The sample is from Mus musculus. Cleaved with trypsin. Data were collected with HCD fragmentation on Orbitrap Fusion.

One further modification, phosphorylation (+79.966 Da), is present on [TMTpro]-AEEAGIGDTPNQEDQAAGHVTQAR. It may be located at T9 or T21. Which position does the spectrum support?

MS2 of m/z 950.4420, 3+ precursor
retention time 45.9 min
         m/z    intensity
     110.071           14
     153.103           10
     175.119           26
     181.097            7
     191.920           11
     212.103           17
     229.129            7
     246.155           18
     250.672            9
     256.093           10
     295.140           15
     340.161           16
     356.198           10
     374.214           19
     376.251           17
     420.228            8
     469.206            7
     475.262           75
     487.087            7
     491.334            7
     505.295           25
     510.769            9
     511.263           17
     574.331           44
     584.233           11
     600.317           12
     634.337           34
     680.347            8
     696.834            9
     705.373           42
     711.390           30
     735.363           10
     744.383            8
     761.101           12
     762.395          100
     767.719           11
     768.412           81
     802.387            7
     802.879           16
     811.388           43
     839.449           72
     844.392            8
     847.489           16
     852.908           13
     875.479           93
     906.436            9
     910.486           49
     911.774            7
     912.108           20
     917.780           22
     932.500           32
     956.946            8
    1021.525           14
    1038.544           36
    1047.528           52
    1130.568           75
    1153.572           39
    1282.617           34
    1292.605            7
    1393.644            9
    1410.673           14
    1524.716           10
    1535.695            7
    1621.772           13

The site of modification is T9; the peptide is [TMTpro]-AEEAGIGDT[Phospho]PNQEDQAAGHVTQAR. Ion(s) y4 at 475.262, y7 at 768.412 and y8 at 839.449: match for T9, no match for T21.

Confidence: near certain, 99%
What each peak is: y1 (175.119), y2 (246.155), y3 (374.214), y4 (475.262), y5 (574.331), y6 (711.390), y6++ (356.198), y7 (768.412), y8 (839.449), y8++ (420.228), y9 (910.486), y10 (1038.544), y11 (1153.572), y12 (1282.617), y13 (1410.673), y14 (1524.716), y15 (1621.772), y15++ (811.388), b1 (376.251), b2 (505.295), b3 (634.337), b4 (705.373), b5 (762.395), b6 (875.479), b7 (932.500), b8 (1047.528), y2-NH3 (229.129), y10-NH3 (1021.525), y10-H2O++ (510.769), y10-NH3++ (511.263), y13-NH3 (1393.644), y13-H2O++ (696.834), y15-H2O++ (802.387), y15-NH3++ (802.879), y16-H3PO4++ (852.908), b5-H2O (744.383), b9-H3PO4 (1130.568), a6 (847.489), precursor-H3PO4+++ (917.780), int. PN (212.103), int. PNQ (340.161), int. PNQE (469.206), int. PNQED (584.233), H immonium (110.071)